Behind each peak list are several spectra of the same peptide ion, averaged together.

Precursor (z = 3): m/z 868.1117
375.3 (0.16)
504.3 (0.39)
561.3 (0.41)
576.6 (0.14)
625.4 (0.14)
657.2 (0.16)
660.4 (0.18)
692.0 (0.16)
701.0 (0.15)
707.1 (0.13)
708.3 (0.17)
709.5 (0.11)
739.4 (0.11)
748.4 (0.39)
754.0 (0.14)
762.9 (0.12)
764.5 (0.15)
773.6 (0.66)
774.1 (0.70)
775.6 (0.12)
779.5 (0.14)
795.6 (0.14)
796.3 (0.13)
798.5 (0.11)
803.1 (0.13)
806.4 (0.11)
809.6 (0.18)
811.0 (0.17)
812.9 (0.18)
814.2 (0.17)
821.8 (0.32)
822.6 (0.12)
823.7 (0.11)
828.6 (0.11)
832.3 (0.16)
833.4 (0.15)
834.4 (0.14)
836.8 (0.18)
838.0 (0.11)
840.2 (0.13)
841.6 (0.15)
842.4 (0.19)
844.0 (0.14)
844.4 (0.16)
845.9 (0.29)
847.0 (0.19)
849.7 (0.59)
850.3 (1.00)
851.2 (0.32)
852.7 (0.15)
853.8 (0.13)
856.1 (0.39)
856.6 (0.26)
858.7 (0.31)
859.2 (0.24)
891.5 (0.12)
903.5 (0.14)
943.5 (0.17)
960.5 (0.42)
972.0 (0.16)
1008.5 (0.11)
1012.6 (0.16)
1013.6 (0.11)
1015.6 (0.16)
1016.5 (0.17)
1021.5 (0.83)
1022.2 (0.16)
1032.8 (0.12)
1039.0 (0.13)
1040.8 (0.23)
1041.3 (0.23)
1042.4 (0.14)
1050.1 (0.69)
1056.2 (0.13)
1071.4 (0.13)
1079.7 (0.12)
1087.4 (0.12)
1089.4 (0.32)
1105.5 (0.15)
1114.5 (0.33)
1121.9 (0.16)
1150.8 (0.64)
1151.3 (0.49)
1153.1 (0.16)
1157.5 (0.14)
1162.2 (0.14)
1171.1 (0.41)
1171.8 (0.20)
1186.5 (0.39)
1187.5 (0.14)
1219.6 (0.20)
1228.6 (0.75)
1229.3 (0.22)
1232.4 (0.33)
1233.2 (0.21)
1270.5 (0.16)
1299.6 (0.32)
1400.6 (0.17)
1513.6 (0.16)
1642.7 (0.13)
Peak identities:
m/z 375.3: y3
m/z 504.3: y4
m/z 561.3: y5
m/z 660.4: y6
m/z 774.1: y7
m/z 903.5: y8
m/z 960.5: y9
m/z 1089.4: y10
m/z 1039.0: y20^2
m/z 1016.5: b10
m/z 1087.4: b11
m/z 1186.5: b12
m/z 1299.6: b13
m/z 1400.6: b14
m/z 701.0: b14^2
m/z 1513.6: b15
m/z 1642.7: b16
m/z 821.8: b16^2
m/z 850.3: b17^2
m/z 972.0: b19^2
m/z 1021.5: b20^2
m/z 1050.1: b21^2
m/z 1114.5: b22^2
m/z 1171.1: b23^2
m/z 1228.6: b24^2
m/z 1071.4: y10-H2O
m/z 692.0: b14-H2O^2
m/z 748.4: b15-H2O^2
m/z 841.6: b17-H2O^2
m/z 1012.6: b20-H2O^2
m/z 1162.2: b23-H2O^2
m/z 1187.5: b12 isotope
Match: GVQIQTSSSQAVLTLEGENVGELDK
ID confidence: almost certain, 99%
Elemental formula: C109H184N30O43; Calculated mass: 2601.3134 Da; Share of listed intensity explained: 44%; Bonds covered: 16 of 24; Species: Rattus norvegicus; Residues the ladder does not order: G1-Q5, T6-Q10

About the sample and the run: Biological source: Rattus norvegicus. MS/MS fragmentation: CID. Fragments were measured at unit resolution, so match them within 0.5 m/z.